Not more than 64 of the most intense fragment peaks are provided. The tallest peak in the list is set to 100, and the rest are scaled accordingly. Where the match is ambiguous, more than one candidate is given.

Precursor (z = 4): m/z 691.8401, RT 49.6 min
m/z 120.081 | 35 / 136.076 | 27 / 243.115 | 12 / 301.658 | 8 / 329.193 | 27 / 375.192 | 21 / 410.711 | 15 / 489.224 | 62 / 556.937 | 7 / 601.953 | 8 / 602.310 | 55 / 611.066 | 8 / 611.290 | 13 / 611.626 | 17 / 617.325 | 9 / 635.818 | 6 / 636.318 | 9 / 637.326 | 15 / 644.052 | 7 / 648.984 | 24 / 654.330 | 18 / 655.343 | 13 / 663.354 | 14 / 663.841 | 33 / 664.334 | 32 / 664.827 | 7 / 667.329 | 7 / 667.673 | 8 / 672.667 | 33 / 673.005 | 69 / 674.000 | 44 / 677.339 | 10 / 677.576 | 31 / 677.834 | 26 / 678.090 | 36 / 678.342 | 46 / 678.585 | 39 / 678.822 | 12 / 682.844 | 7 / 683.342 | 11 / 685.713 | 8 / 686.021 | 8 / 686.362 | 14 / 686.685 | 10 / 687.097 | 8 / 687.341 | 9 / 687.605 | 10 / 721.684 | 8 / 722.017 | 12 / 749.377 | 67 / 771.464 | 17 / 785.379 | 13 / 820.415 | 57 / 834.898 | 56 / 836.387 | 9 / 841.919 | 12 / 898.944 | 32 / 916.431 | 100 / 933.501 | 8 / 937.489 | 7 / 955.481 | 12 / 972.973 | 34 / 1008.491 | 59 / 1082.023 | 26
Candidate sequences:
#1 LEDPFQKHLNSTEEYLAFLC[Carbamidomethyl]GPR	strong
Modifications: carbamidomethylation on C20 | Theoretical neutral mass: 2763.3327 Da | Precursor mass error: -0.5 ppm | Order not fixed by the main ion series: L1-T12, G21-R23
Explained peaks: 916.431 b15^2, 673.005 b17^3 isotope, 749.377 y6, 489.224 y4, 1008.491 b17^2, 820.415 y7, 834.898 b14^2, 602.310 y5, 120.081 immonium F, 972.973 b16^2, 672.667 b17^3, 329.193 y3, 136.076 immonium Y, 677.834 y11^2, 1082.023 b18^2, 648.984 b16^3, 375.192 y6^2, 611.626 b15^3 isotope, 410.711 y7^2, 611.290 b15^3, 722.017 b18^3 isotope, 687.341 prec-H2O^4, 301.658 y5^2, 933.501 y8, 721.684 b18^3, 556.937 b14^3

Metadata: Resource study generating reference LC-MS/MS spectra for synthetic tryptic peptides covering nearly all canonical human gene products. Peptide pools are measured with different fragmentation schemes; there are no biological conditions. Conditions of this sample: run type: standard. Peptides were fragmented with HCD. Sample: chemically synthesised peptides.